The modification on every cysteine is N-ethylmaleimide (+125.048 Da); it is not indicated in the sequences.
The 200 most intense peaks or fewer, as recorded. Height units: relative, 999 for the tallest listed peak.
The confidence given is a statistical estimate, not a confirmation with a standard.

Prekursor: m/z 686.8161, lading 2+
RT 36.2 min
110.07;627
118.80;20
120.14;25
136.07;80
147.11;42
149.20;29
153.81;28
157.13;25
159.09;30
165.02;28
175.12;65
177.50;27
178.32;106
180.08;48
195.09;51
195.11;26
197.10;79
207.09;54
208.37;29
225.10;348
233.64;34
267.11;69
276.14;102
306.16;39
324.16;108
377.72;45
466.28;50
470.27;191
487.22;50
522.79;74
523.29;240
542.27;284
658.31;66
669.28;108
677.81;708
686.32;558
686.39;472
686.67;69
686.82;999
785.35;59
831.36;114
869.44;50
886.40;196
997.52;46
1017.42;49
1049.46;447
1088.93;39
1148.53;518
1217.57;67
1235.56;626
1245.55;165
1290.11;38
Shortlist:
* HSVYTQDFGYR: very high, 99%
Modifications: none | Precursor error: -2.3 ppm | Bond coverage: 7 of 10 | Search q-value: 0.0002 | Observed mass: 1371.618 Da
Peak labels: y1 at 175.12; y4 at 542.27; y6 at 785.35; y7 at 886.40; y8 at 1049.46; y9 at 1148.53; y10 at 1235.56; b2 at 225.10; b3 at 324.16; b4 at 487.22; b7 at 831.36; b2-H2O at 207.09; b3-H2O at 306.16; a2 at 197.10; precursor-H2O++ at 677.81; precursor++ at 686.82; immonium H at 110.07; immonium Y at 136.07

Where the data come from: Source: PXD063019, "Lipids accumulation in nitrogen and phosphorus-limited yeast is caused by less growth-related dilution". The study's record names Yarrowia lipolytica and Rhodotorula toruloides. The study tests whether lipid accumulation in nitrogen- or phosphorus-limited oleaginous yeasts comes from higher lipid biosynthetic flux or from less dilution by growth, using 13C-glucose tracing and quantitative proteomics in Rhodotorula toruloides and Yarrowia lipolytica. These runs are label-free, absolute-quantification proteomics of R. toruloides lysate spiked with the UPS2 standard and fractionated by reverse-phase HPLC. The sample: strain: IFO0880; material: cells; method: label-free data-dependent acquisition, Orbitrap Fusion Lumos. Peptides were generated by digestion with trypsin. Fragmentation was carried out by HCD.